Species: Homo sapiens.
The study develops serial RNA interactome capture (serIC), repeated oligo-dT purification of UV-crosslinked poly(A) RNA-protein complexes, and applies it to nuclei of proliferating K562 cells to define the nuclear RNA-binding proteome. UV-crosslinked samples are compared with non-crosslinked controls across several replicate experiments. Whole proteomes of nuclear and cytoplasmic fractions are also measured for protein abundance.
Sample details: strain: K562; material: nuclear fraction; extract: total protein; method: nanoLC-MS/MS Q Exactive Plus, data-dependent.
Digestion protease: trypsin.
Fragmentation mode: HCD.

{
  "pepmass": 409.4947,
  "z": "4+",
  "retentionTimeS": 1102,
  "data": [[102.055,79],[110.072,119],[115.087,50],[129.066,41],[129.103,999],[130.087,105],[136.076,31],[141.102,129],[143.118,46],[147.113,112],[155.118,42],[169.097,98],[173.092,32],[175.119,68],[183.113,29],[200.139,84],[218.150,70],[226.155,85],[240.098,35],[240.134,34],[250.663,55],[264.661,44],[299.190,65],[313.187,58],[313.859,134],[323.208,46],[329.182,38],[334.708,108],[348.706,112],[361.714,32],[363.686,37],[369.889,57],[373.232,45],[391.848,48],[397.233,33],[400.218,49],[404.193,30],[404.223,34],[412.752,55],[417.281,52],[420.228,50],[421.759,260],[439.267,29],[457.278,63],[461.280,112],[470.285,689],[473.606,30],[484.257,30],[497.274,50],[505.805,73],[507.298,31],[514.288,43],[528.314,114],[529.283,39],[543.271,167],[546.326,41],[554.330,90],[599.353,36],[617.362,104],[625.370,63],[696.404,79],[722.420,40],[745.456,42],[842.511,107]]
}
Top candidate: AKKEAPAPPKAEAKAK [firm, 99%]
Modifications: none; Formula: C73H127N21O21; Monoisotopic mass: 1633.9515 Da; Cleavages seen: 12 of 15; Organism: Homo sapiens
Matched peaks: {"129.103": "y1-H2O", "470.285": "y9(2+)", "421.759": "y8(2+)", "313.859": "y9(3+)", "141.102": "int AP-CO", "528.314": "b5", "461.280": "y9-H2O(2+)", "147.113": "y1", "348.706": "b7(2+)", "842.511": "y8", "130.087": "y1-NH3", "617.362": "y6", "169.097": "int AP", "554.330": "y11(2+)", "226.155": "int PK", "200.139": "b2", "696.404": "b7", "102.055": "imm E", "505.805": "y10(2+)", "218.150": "y2", "625.370": "b6", "457.278": "b4", "313.187": "b6(2+)", "369.889": "y11(3+)", "412.752": "y8-H2O(2+)", "417.281": "y4", "497.274": "int PKAEA", "400.218": "int KAEA", "323.208": "int PPK", "373.232": "y7(2+)", "264.661": "b5(2+)", "745.456": "y7", "546.326": "y5", "329.182": "int KEA", "599.353": "y6-H2O", "240.134": "int APA", "397.233": "b8(2+)", "439.267": "b4-H2O", "183.113": "b2-NH3"}